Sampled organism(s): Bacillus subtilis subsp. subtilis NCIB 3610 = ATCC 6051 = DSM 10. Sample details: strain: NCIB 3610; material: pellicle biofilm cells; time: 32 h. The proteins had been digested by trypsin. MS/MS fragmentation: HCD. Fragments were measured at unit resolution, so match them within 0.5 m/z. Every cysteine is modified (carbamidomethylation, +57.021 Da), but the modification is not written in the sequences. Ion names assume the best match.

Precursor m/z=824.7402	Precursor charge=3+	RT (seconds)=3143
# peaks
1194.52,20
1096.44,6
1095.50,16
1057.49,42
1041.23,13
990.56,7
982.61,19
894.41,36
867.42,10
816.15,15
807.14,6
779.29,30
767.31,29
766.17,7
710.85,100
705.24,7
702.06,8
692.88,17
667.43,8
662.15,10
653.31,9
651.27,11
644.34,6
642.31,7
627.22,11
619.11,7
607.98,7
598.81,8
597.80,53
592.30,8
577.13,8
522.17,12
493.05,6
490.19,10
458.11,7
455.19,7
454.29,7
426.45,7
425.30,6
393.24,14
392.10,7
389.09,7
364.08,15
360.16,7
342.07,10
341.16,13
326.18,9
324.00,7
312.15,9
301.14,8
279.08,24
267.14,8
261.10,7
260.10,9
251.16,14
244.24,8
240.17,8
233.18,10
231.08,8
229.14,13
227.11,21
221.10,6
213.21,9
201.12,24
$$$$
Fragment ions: y2 260.10, y3 389.09, y4 490.19, y5 619.11, y7 867.42, y8 982.61, y9 1095.50, y17++ 1041.23, b2 279.08, b3 392.10, b4 493.05, a2 251.16, a3 364.08, y9 M+1 1096.44
Match: YDLTEEEKQQILDTFETEIK
Match confidence: confident
Molecular formula: C109H170N24O41; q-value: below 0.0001; Protein match: Acireductone dioxygenase (mtnD, O31669); Location: 47-66; Measured neutral mass: 2471.199 Da; Residues whose order the peaks leave open: Y1-D2, E5-I11, T14-F15, I19-K20